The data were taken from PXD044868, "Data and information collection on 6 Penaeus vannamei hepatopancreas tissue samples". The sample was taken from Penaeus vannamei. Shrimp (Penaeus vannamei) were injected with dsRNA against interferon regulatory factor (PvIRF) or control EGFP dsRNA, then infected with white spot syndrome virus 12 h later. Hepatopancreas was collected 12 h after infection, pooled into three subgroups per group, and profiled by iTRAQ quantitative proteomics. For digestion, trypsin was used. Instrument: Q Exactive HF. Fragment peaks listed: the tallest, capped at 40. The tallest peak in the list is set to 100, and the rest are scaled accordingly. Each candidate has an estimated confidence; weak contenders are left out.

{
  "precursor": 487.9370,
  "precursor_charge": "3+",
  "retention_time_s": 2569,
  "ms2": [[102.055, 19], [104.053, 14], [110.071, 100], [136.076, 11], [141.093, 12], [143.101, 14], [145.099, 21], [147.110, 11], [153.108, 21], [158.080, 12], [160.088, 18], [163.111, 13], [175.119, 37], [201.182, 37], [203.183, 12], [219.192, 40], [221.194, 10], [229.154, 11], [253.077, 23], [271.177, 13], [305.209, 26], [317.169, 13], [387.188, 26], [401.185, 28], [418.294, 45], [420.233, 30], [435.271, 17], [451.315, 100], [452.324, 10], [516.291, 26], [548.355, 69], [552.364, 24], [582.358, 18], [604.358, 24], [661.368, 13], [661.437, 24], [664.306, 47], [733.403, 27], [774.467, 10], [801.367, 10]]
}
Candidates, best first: {"(itraq8)-N(deam)EDHILFLR": "98%"}
Modifications: an iTRAQ 8-plex tag on the N-terminus and deamidation on N1
Chemical formula: C59[13C]7H104N17[15N]O19
Matched intensity: 38%
Order taken from the database: E2-D3, F7-L8
Fragment ions: 102.055 -> immonium E; 110.071 -> immonium H; 175.119 -> y1; 271.177 -> y2-NH3; 401.185 -> b4^2; 420.233 -> b1; 435.271 -> y3; 548.355 -> y4; 661.437 -> y5; 664.306 -> b3; 801.367 -> b4